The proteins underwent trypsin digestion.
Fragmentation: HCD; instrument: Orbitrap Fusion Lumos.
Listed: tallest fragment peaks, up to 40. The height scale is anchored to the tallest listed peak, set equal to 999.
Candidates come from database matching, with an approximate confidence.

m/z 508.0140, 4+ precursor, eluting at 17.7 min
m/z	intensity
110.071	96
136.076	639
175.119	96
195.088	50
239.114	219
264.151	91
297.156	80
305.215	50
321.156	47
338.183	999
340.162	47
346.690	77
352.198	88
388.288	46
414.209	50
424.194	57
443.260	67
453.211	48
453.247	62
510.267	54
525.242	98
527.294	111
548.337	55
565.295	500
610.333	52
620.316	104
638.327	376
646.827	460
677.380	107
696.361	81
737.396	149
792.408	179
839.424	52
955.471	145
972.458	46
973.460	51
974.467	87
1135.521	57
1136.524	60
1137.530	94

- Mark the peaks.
  110.071 is imm. H, 136.076 is imm. Y, 175.119 is y1, 239.114 is internal-TH, 305.215 is intact tag, 321.156 is y2-NH3, 338.183 is y2, 340.162 is internal-THT, 352.198 is b3, 424.194 is internal-HTGQ, 443.260 is y4^2, 453.211 is y3, 453.247 is b4, 510.267 is b5, 548.337 is internal-K[+304.2071]D, 565.295 is y6^2, 610.333 is a6, 620.316 is b6-H2O, 638.327 is b6, 646.827 is y7^2, 677.380 is internal-DEK[+304.2071], 696.361 is y8^2, 737.396 is b7, 792.408 is internal-DEK[+304.2071]D, 839.424 is y11^2

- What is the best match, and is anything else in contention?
  ITHTGQVYDEK[+304.2071]DYR
ID confidence: 99%
Lower-ranked matches: none in contention

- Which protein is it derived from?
  NADH dehydrogenase [ubiquinone] iron-sulfur protein 6, mitochondrial (Ndufs6, P52503), residues 31 to 44.